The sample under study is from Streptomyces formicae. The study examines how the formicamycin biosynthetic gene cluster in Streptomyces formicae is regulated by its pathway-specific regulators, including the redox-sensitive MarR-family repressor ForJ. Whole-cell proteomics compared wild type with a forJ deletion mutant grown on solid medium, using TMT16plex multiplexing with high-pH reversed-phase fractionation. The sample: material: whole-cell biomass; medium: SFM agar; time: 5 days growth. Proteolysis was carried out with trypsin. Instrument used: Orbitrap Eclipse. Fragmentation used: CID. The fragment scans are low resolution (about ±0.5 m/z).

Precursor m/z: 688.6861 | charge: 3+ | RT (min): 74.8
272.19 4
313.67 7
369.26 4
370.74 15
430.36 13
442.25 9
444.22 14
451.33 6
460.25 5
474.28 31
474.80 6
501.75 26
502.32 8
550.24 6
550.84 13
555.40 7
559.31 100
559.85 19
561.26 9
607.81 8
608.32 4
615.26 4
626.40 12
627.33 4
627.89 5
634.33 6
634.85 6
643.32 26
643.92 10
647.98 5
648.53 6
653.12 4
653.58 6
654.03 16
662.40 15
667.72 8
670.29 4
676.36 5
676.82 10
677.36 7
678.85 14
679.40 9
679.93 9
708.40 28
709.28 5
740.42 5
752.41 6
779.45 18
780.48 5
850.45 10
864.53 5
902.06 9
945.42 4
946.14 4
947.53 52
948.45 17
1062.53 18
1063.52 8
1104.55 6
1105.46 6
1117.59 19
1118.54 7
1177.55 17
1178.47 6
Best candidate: (+304.21)-HLANFDDPAAFTDAVR, secure, 99%
Formula: C86[13C]7H139N23[15N]2O28; Precursor mass error: -1.6 ppm; Matched intensity: 70%; Bond coverage: 13 of 15; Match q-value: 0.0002; Taxon: Streptomyces formicae; Stretches of unproven order: D13-V15
Peaks accounted for:
460.25  y4+
561.26  y5+
708.40  y6+
779.45  y7+
850.45  y8+
947.53  y9+
474.28  y9++
1062.53  y10+
1177.55  y11+
442.25  b1+
555.40  b2+
626.40  b3+
313.67  b3++
740.42  b4+
370.74  b4++
444.22  b5++
501.75  b6++
1117.59  b7+
559.31  b7++
607.81  b8++
643.32  b9++
678.85  b10++
752.41  b11++
945.42  b15++
654.03  y12-H2O++
634.33  b9-H2O++
627.33  b3+ M+1
709.28  y6+ M+1
780.48  y7+ M+1
948.45  y9+ M+1
1063.52  y10+ M+1
1118.54  b7+ M+1
1178.47  y11+ M+1